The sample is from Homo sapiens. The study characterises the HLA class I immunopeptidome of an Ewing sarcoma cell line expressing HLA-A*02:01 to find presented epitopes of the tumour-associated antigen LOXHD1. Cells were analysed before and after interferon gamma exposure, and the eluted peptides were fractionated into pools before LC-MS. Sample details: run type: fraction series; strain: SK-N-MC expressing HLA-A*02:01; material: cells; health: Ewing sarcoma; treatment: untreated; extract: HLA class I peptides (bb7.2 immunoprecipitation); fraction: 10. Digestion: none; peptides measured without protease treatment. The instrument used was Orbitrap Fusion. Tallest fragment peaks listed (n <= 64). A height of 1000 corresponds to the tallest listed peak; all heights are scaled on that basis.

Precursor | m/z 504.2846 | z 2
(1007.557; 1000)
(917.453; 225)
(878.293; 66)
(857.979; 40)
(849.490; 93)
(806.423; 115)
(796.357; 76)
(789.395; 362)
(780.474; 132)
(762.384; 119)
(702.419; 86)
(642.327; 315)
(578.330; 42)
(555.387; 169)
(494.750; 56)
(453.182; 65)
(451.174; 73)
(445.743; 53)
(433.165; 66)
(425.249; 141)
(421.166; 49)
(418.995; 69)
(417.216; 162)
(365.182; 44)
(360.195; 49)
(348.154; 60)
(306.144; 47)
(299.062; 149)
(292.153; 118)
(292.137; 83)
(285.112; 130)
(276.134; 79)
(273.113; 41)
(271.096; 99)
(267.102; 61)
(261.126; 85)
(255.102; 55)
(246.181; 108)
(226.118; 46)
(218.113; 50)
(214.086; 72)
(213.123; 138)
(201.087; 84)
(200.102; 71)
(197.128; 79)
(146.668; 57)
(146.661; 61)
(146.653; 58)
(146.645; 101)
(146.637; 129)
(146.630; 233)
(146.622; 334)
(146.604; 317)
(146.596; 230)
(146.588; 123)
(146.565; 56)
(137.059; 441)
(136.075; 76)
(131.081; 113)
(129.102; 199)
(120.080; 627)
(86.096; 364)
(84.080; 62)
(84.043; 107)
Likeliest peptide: SAFM[+15.9949]PVLKV (near certain, 98%)
PTMs: oxidation on M4
Chemical formula: C47H78N10O12S
Calculated monoisotopic mass: 1006.5521 Da
Mass error: +2.5 ppm
Matched intensity: 34%
Backbone bonds with an ion: 5 of 8
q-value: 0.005
From protein: Protein transport protein Sec31A (SEC31A, O94979)
Position in protein: 1202-1210
Measured neutral mass: 1006.555 Da
Stretches of unproven order: S1-A2, P5-L7
Labelled peaks: {"immonium K-NH3": 84.080, "immonium L/I": 86.096, "immonium F": 120.080, "a2": 131.081, "y2": 246.181, "b3": 306.144, "y7^2+": 425.249, "b8^2+": 445.743, "b4": 453.182, "y5": 555.387, "y6": 702.419, "b7": 762.384, "y7": 849.490, "prec": 1007.557}